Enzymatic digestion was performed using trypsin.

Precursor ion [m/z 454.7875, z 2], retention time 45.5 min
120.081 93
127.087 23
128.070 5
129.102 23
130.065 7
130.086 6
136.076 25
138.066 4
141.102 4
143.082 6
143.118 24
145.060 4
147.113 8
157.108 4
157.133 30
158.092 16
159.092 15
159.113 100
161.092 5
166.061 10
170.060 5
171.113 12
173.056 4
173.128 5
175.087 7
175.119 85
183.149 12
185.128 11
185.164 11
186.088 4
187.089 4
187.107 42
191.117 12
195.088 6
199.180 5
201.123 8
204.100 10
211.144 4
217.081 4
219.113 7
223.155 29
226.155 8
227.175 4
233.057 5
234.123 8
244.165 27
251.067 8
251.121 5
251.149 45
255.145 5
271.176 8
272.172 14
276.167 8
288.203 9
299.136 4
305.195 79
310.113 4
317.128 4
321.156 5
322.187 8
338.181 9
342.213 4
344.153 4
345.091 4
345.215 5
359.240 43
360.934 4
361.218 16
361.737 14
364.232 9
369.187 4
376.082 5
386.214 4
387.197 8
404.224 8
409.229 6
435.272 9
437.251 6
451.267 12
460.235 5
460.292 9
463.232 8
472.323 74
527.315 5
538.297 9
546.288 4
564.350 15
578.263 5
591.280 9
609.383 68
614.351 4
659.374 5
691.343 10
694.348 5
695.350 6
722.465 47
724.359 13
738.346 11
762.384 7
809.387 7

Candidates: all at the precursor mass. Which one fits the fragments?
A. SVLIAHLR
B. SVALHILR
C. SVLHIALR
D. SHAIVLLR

Chosen: C (SVLHIALR). Count of matched b and y ions: 7 for A, 5 for B, 10 for C and 2 for D.

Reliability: very high, 99%
Fragment matches:
y1-H2O	157.108
int. IA-CO	157.133
y1-NH3	158.092
a2	159.113
y1	175.119
int. IA	185.128
b2	187.107
int. LH-CO	223.155
int. LH	251.149
y2-NH3	271.176
y2	288.203
y5++	305.195
int. HIA	322.187
y3-NH3	342.213
y3	359.240
y6++	361.737
int. LHI	364.232
int. LHIA	435.272
b4	437.251
y4	472.323
y5	609.383
y6	722.465